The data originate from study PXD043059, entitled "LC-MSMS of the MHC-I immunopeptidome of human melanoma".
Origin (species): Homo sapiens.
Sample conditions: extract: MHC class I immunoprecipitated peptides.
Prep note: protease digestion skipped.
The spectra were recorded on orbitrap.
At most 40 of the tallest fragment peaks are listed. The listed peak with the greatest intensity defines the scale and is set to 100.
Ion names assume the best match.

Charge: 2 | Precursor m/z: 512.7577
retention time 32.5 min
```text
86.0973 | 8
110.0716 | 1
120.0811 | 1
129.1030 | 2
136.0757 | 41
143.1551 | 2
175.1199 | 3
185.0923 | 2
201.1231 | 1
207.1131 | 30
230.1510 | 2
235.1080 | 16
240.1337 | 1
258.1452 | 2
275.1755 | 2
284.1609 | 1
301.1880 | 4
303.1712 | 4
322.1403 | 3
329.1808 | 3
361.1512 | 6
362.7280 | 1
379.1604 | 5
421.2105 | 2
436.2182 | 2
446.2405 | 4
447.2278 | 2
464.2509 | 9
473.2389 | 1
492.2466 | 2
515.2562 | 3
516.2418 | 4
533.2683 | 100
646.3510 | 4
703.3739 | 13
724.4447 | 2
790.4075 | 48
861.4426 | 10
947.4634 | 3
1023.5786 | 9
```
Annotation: y1 +R at 175.1199; y4 +SSS at 436.2182; y5 +P at 533.2683; y6 +I at 646.3510; y7 +G at 703.3739; y8 +S at 790.4075; y9 +A at 861.4426; b2 +YA at 235.1080; b3 +S at 322.1403; b4 +G at 379.1604; b5 +I at 492.2466; y5-H2O at 515.2562; y5-NH3 at 516.2418; b4-H2O at 361.1512; a2 at 207.1131; a5 at 464.2509; internal-PS at 185.0923; internal-SGI-H2O at 240.1337; internal-SGI at 258.1452; internal-ASGI at 329.1808; L/I immonium at 86.0973; Y immonium at 136.0757
Rank 1: YASGIPSSSR
Confidence: 0.99
Not ruled out: n/a
Modifications: none | Intensity explained: 88% | Protein: Nuclear envelope pore membrane protein POM 121 (POM121, Q96HA1) | Protein positions: 401-410 | Species: Homo sapiens | Precursor neutral mass: 1023.501 Da | Residues the ladder does not order: none